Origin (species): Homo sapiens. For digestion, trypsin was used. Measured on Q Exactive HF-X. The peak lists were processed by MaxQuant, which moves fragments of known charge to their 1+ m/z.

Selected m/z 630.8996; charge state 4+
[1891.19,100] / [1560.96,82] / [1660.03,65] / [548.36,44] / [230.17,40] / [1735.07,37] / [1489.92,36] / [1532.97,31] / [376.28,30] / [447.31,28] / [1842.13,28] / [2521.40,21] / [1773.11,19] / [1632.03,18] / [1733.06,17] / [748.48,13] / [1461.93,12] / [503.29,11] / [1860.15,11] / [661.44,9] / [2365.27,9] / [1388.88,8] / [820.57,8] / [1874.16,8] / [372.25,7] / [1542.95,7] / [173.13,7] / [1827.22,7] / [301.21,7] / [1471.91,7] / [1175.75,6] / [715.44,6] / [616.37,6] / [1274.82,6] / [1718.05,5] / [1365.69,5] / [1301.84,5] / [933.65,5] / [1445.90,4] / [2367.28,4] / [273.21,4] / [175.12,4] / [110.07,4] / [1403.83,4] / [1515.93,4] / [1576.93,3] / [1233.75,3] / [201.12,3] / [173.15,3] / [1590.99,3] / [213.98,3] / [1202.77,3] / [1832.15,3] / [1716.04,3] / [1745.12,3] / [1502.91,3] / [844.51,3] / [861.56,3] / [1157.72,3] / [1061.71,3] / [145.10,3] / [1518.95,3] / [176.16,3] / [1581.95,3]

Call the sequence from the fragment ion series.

The precursor ion (m/z 630.8996, charge 4+) has a neutral mass of 2519.569 Da.

y fragments, read from the C-terminus, starting with one water and one proton (19.018):
y1 376.28: +357.26 = K(+229.16)
y2 447.31: +71.03 = A
y3 548.36: +101.05 = T
y4 661.44: +113.08 = L/I
y5 748.48: +87.04 = S
y6 861.56: +113.08 = L/I
From the final y ion to the full peptide (MH+): 1659.02 = residues not identified by this step

b series, N-terminal residue first, counted from a proton (1.007):
b 1202.77: +1201.76 = residues not identified by this step
b 1301.84: +99.07 = V
b 1388.88: +87.04 = S
b 1489.92: +101.04 = T
b 1560.96: +71.04 = A
b 1660.03: +99.07 = V
b 1773.11: +113.08 = L/I
b 1860.15: +87.04 = S

From these steps alone: <1201.76>VSTAVLSLTAK(tmt). Leu and Ile weigh the same, so both are written L.

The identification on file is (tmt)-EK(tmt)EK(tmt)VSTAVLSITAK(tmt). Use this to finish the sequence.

(tmt)-EK(tmt)EK(tmt) weighs 1201.764, for the gap of 1201.76.
The whole peptide comes to 2519.571 Da, against 2519.569 measured.

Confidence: 99%
Peak annotations:
173.13  internal LS-CO
201.12  internal LS
230.17  tag ion
376.28  y(1)
447.31  y(2)
548.36  y(3)
661.44  y(4)
748.48  y(5)
861.56  y(6)
1202.77  b(4)
1301.84  b(5)
1388.88  b(6)
1461.93  a(7)
1471.91  b(7)-H2O
1489.92  b(7)
1532.97  a(8)
1542.95  b(8)-H2O
1560.96  b(8)
1632.03  a(9)
1660.03  b(9)
1745.12  a(10)
1773.11  b(10)
1832.15  a(11)
1842.13  b(11)-H2O
1860.15  b(11)